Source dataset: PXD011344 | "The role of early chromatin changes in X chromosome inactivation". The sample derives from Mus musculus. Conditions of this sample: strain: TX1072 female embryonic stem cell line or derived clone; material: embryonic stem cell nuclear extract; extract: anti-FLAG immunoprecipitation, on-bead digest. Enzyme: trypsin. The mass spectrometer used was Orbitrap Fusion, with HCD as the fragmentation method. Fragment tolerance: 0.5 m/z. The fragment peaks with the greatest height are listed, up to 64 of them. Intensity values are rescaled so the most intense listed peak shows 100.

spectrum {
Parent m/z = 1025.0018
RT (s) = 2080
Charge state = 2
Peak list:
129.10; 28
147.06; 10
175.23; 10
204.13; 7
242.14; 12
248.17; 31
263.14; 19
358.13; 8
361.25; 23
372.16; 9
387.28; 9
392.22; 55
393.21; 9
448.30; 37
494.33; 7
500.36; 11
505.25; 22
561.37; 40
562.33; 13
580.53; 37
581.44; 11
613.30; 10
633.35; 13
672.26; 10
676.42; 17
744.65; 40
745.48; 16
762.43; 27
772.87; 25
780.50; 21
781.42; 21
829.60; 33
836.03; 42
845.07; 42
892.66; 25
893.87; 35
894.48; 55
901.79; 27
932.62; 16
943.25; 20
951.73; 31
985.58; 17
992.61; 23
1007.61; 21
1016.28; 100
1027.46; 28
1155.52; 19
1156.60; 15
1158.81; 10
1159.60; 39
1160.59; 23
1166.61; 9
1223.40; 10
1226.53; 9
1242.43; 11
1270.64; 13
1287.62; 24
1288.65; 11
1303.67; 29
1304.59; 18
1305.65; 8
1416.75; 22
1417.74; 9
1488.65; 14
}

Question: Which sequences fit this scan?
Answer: {"FDELKEQHQSMDISLTK": "very strong"}

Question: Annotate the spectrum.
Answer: {"y1-H2O": 129.10, "y1": 147.06, "y2": 248.17, "b2": 263.14, "y3": 361.25, "b3": 392.22, "b3 iso1": 393.21, "y4": 448.30, "b4": 505.25, "y5": 561.37, "y5 iso1": 562.33, "y10²⁺": 580.53, "b5": 633.35, "y6": 676.42, "b6": 762.43, "y13²⁺": 772.87, "y14²⁺": 829.60, "b14²⁺": 845.07, "y15²⁺": 893.87, "y8": 894.48, "y16²⁺": 951.73, "prec-H2O²⁺": 1016.28, "b8": 1027.46, "b9": 1155.52, "b9 iso1": 1156.60, "y10": 1159.60, "y10 iso1": 1160.59, "y11-NH3": 1270.64, "y11": 1287.62, "y11 iso1": 1288.65, "y12": 1416.75, "y12 iso1": 1417.74, "b12": 1488.65}

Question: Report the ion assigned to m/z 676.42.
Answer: m/z 676.42 is labelled y6, which refers to the last 6 residues (DISLTK), charge 1+.

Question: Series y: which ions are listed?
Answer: y1, y2, y3, y4, y5, y6, y8, y10, y11, y12, y13, y14, y15 and y16.

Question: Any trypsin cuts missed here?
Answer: 1: after K5.

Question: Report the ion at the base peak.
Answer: m/z 1016.28, ion prec-H2O²⁺, the whole peptide after loss of water.